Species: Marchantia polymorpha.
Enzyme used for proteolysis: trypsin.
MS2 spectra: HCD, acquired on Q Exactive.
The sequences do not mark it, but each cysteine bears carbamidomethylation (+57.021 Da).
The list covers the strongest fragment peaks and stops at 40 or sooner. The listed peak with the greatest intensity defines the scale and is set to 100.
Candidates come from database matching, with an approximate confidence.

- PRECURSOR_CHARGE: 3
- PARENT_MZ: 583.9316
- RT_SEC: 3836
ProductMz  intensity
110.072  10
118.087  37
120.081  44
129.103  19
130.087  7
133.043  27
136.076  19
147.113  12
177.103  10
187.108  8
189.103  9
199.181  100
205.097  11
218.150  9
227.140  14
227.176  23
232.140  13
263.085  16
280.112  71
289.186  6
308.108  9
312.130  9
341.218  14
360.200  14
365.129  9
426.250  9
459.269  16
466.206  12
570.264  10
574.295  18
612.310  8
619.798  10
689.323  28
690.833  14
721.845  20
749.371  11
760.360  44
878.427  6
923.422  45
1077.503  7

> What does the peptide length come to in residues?
Its length is 15 residues.

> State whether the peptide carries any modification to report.
No modifications to list.

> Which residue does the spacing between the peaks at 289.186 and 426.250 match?
The gap is 137.064, which matches histidine (H), residue mass 137.059.

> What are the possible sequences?
CFGFVNFEHADHAAK
Certainty: 99%
Other contenders: n/a

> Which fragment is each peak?
110.07 = imm(H) | 120.08 = imm(F) | 129.10 = y1-H2O | 130.09 = y1-NH3 | 133.04 = a1 | 147.11 = y1 | 218.15 = y2 | 280.11 = a2 | 289.19 = y3 | 308.11 = b2 | 365.13 = b3 | 426.25 = y4 | 570.26 = y10++ | 612.31 = y6 | 619.80 = y11++ | 721.85 = y13++ | 749.37 = y7

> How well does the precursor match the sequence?
The theoretical m/z is 583.9316, which gives an error of 0.0 ppm.